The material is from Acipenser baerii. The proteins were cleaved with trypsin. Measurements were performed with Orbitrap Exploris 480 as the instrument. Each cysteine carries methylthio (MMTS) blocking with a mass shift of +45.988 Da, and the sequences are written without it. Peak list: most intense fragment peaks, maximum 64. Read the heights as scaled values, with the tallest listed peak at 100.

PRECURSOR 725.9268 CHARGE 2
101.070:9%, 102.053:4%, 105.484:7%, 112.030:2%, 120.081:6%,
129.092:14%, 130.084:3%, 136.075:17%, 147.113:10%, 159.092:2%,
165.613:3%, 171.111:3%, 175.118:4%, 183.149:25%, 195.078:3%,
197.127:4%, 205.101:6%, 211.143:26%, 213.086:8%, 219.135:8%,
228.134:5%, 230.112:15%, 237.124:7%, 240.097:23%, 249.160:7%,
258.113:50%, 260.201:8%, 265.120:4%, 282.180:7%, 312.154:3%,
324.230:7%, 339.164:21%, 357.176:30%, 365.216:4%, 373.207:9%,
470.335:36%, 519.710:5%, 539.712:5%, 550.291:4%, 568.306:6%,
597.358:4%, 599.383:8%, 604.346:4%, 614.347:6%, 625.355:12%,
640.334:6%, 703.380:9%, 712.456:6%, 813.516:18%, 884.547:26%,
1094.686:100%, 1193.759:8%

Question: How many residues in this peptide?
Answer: Residues: 13.

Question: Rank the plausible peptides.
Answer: QEVPLATLEPIIK (0.99)

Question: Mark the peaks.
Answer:
101.070 → a(1)
147.113 → y(1)
183.149 → internal-PL-CO
197.127 → internal-VP
211.143 → internal-PL
230.112 → a(2)
240.097 → b(2)-H2O
258.113 → b(2)
260.201 → y(2)
282.180 → internal-PLA
324.230 → internal-PII
339.164 → b(3)-H2O
357.176 → b(3)
470.335 → y(4)
550.291 → b(5)-NH3
599.383 → y(5)
625.355 → internal-PLATLE
712.456 → y(6)
813.516 → y(7)
884.547 → y(8)
1094.686 → y(10)
1193.759 → y(11)

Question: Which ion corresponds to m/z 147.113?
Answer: The ion at m/z 147.113 is y(1), corresponding to the last residue (K), charge 1+.